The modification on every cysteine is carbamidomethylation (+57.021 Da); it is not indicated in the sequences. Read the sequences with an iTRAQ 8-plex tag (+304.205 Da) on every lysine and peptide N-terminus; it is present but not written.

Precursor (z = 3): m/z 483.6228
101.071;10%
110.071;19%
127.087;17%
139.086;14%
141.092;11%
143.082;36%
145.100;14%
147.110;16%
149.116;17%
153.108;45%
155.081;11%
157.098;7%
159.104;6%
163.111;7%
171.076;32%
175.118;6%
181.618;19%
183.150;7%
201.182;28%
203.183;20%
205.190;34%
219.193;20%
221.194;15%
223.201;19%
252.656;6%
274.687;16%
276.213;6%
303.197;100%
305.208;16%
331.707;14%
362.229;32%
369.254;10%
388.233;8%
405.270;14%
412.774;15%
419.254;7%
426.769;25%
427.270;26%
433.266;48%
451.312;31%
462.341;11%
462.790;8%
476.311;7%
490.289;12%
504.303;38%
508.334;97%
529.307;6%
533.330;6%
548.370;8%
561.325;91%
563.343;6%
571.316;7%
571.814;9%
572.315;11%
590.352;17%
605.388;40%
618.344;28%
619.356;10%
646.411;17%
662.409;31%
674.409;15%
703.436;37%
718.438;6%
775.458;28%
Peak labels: b1 +Q at 433.266 | b2 +A at 504.303 | b3 +G at 561.325 | b4 +L at 674.409 | b5 +T at 775.458 | a1 at 405.270 | a2 at 476.311 | a3 at 533.330 | a4 at 646.411 | imm(Q) at 101.071 | intact tag at 305.208
Proposed peptide: QAGLTLQTLLS
Assignment confidence: speculative

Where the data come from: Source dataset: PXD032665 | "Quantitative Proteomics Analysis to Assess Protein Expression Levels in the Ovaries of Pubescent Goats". Species of origin: Capra hircus. Sample details: strain: Anhui white goat; material: ovary; itraq mix: prepubertal and pubertal ovaries. Digestion was done with trypsin. Tandem mass spectra were obtained on Q Exactive HF.